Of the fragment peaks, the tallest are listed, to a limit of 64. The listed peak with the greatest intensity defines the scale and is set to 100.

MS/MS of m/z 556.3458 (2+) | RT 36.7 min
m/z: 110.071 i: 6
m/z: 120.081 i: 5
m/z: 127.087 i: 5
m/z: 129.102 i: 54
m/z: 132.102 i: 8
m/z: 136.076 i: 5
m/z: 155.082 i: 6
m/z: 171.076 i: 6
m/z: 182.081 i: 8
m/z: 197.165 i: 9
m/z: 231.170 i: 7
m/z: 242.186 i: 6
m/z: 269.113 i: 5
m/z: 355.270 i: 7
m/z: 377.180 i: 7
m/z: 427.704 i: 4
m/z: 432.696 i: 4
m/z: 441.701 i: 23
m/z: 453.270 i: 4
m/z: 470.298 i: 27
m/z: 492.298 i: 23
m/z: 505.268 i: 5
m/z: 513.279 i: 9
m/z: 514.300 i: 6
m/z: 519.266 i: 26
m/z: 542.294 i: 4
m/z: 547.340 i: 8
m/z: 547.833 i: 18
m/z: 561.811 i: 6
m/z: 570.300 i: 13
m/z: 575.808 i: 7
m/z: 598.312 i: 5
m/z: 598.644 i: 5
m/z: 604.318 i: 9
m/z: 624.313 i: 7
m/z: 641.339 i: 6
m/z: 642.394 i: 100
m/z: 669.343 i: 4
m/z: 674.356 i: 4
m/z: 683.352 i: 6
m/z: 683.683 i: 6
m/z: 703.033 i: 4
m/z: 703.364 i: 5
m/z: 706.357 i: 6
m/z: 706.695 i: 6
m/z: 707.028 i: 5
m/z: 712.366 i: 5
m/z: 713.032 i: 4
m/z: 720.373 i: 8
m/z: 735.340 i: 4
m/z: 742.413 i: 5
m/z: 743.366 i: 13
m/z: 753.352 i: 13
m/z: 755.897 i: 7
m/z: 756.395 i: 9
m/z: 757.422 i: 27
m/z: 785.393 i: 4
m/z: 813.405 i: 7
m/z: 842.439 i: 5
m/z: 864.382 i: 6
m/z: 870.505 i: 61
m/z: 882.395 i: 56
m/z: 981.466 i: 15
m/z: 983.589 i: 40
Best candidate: KLLDPERKL
Confidence in the match: moderate, 75%
Also possible: KLLDPIREK [very weak, 15%]
Another sequence also explains some of the peaks.
Observed mass: 1110.677 Da
Interpreted peaks under the best match:
y5 642.394
y7 870.505
y8 983.589
y6 757.422
b4 470.298
y8(2+) 492.298
parent-17(2+) 547.833
y1 132.102
parent-18(2+) 547.340
b3 355.270
b2 242.186
b4-17 453.270

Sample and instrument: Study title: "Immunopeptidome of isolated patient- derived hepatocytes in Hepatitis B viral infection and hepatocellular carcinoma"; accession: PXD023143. Source organism: Homo sapiens. Sample conditions: extract: HLA-I bound peptides (immunoprecipitation). No digest: the peptides were measured without adding a protease. Spectra were acquired by HCD fragmentation; the instrument was Orbitrap Fusion Lumos.